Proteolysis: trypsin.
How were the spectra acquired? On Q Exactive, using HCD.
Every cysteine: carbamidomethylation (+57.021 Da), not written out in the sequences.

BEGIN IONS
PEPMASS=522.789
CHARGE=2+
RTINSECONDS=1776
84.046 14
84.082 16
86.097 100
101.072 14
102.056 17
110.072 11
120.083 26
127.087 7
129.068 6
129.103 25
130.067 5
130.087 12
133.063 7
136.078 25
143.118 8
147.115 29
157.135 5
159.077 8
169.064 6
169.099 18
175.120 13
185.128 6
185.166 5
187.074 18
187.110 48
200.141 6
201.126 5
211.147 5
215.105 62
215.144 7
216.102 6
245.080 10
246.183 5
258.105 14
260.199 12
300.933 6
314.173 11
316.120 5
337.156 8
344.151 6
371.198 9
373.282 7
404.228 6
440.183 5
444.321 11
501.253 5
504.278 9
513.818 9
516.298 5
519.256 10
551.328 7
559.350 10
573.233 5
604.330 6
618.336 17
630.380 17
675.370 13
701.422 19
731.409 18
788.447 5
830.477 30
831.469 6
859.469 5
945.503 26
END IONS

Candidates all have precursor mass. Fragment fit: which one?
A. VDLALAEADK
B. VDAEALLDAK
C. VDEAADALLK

C (VDEAADALLK).

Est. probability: 0.99
Explained peaks:
ion	m/z
Imm-E-H2O	84.046
Imm-K-NH3	84.082
Imm-L/I	86.097
Imm-E	102.056
y1-H2O	129.103
y1-NH3	130.087
y1	147.115
internal AL-CO	157.135
internal AD-CO	159.077
internal AL	185.128
internal AD	187.074
a2	187.110
b2	215.105
internal DE	245.080
y2	260.199
internal DEA	316.120
b3	344.151
internal ADAL	371.198
y3	373.282
y4	444.321
y5	559.350
y6	630.380
y7	701.422
y8	830.477
y9	945.503